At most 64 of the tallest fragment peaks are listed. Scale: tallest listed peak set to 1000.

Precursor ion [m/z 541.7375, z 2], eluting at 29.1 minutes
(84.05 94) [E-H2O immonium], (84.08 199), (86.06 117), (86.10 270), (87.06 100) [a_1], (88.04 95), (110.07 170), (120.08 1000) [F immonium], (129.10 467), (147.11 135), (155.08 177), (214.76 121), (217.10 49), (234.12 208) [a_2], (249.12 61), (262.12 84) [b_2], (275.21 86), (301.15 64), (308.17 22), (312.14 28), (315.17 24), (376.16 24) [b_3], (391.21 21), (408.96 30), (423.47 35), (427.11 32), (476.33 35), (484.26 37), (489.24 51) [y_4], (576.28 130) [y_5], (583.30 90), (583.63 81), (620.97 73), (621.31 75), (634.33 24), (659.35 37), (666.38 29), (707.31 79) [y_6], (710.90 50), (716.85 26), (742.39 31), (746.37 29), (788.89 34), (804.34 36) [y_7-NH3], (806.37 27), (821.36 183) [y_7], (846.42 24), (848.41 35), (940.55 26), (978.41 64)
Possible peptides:
* NFNMSANER (confident, 98%)
Modifications: none | Chemical formula: C43H67N15O16S | Precursor mass error: -0.6 ppm | Bond coverage: 4 of 8 | Protein match: AP2 domain transcription factor AP2-EXP (PF3D7_1466400, Q8IKH2) | Protein positions: 182-190 | Order not fixed by the main ion series: N1-F2, A6-R9

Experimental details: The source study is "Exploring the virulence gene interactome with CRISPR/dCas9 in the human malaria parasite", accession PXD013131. Organism(s): Plasmodium falciparum 3D7. The study identifies proteins associated with var virulence gene regulatory elements in Plasmodium falciparum by targeting a tagged, catalytically inactive Cas9 to var promoters or introns, cross-linking, and immunoprecipitating chromatin for label-free proteomics. A non-targeted dCas9 strain served as background control, with replicate immunoprecipitations per strain. Enzymatic digestion was performed using trypsin. Measured on Q Exactive HF-X (HCD).